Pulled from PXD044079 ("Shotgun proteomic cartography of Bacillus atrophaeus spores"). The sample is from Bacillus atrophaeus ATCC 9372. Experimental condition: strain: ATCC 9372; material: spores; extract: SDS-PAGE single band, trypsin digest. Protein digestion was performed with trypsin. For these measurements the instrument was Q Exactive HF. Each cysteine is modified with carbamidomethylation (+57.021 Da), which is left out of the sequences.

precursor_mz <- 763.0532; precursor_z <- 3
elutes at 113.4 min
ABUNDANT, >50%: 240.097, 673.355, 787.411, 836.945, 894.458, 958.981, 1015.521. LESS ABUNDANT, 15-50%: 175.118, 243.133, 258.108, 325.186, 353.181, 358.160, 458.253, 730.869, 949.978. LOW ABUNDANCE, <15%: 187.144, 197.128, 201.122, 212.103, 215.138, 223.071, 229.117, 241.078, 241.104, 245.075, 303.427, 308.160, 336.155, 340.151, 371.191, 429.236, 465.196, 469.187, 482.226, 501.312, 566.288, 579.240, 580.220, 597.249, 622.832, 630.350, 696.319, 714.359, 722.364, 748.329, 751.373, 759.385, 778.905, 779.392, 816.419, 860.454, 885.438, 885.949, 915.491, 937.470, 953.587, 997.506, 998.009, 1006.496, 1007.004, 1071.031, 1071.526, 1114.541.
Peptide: EQLEDVLDTLTDREENVLR [0.99]
Modifications: none
Elemental formula: C95H159N27O38
Calculated monoisotopic mass: 2286.1339 Da
Explained intensity: 89%
Bonds covered: 13 of 18
Source protein: RNA polymerase sigma factor SigA (sigA, A0ABM5LZD1)
Residues whose order the peaks leave open: E1-Q2, T11-D12, R13-E14, N16-L18
Fragment assignments: y1 = 175.118 | y4 = 501.312 | y5 = 630.350 | y7 = 915.491 | y7²⁺ = 458.253 | y9²⁺ = 566.288 | y10²⁺ = 622.832 | y11²⁺ = 673.355 | y12²⁺ = 730.869 | y13²⁺ = 787.411 | y14²⁺ = 836.945 | y15²⁺ = 894.458 | y16²⁺ = 958.981 | y17²⁺ = 1015.521 | b2 = 258.108 | b3 = 371.191 | y9-NH3 = 1114.541 | y13-NH3²⁺ = 778.905 | y15-NH3²⁺ = 885.949 | y16-H2O²⁺ = 949.978 | y17-NH3²⁺ = 1007.004 | y18-NH3²⁺ = 1071.031 | b2-H2O = 240.097 | b2-NH3 = 241.078 | b3-H2O = 353.181 | b4-H2O = 482.226 | b5-H2O = 597.249 | b6-H2O = 696.319 | internal TL-CO = 187.144 | internal TL-H2O = 197.128 | internal LD-CO = 201.122 | internal TL = 215.138 | internal LD = 229.117 | internal LE = 243.133 | internal ED = 245.075 | internal LED-H2O = 340.151 | internal LED = 358.160 | internal VLDT = 429.236 | y18-NH3²⁺ 13C = 1071.526